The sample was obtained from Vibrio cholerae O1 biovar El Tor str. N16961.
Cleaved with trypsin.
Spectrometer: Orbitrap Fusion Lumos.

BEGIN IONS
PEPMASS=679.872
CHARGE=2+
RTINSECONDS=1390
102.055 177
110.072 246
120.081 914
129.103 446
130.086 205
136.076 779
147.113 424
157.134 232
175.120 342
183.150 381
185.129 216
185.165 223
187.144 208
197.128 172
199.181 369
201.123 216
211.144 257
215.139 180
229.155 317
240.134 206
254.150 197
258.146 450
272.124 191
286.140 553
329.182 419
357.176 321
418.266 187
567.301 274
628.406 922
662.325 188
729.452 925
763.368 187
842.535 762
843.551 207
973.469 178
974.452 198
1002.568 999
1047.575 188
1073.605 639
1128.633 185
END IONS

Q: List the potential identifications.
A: N[+0.9840]GLAC[+57.0215]ITPLSALK - 0.95

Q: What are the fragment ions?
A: 147.113 y1, 418.266 y4, 628.406 y6, 729.452 y7, 842.535 y8, 1002.568 y9, 1073.605 y10, 286.140 b3, 357.176 b4, 129.103 y1-H2O, 130.086 y1-NH3, 258.146 a3, 329.182 a4, 157.134 int(LA-CO), 183.150 int(PL-CO), 185.129 int(LA), 187.144 int(IT-CO), 197.128 int(IT-H2O), 201.123 int(LS), 211.144 int(PL), 215.139 int(IT)

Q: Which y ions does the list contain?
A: y1, y4, y6, y7, y8, y9 and y10.

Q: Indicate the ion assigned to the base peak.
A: The ion observed at m/z 1002.568 is y9. It represents the last 9 residues (CITPLSALK), charge 1+.

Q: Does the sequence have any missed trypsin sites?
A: Zero.